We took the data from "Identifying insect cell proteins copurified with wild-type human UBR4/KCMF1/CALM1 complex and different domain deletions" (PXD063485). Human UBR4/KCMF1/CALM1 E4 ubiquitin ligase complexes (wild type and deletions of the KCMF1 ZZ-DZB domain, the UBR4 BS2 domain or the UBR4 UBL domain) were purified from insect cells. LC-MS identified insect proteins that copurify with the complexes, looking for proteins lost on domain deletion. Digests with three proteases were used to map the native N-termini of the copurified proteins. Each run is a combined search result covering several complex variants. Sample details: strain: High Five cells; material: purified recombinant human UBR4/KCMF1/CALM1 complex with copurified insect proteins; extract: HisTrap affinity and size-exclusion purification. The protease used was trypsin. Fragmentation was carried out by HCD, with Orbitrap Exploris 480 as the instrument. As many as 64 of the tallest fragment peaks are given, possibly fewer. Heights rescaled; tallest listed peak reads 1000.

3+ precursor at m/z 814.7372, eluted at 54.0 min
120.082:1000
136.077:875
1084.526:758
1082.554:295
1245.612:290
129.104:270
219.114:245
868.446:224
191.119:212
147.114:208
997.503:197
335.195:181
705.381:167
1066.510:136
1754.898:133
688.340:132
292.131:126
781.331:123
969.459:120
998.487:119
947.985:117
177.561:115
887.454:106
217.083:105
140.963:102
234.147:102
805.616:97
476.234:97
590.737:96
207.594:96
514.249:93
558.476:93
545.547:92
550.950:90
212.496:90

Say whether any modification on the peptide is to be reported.
None.

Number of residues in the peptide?
Length: 21 residues.

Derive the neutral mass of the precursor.
The value is 2441.190 Da, the product of (m/z − 1.00728) and 3.

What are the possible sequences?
{"FAGFQHPPSLYLSEYQELTSK": "99%"}

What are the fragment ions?
| m/z | ion |
|---|---|
| 120.082 | Imm-F |
| 129.104 | y1-H2O |
| 136.077 | Imm-Y |
| 147.114 | y1 |
| 191.119 | a2 |
| 217.083 | internal SE |
| 219.114 | b2 |
| 234.147 | y2 |
| 292.131 | internal YQ |
| 335.195 | y3 |
| 476.234 | b9-H2O 2+ |
| 705.381 | y6 |
| 868.446 | y7 |
| 969.459 | b9 |
| 997.503 | y8 |
| 1066.510 | y9-H2O |
| 1082.554 | b10 |
| 1084.526 | y9 |
| 1245.612 | b11 |
| 1754.898 | y15 |

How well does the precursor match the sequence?
Theory gives m/z 814.7374; the error is then -0.2 ppm.

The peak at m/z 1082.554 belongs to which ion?
Ion: b10. m/z: 1082.554. Corresponds to the first 10 residues (FAGFQHPPSL), charge 1+.

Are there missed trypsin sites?
No.

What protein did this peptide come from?
non-specific serine/threonine protein kinase (LOC113493668, A0A7E5VGT0), residues 65 to 85.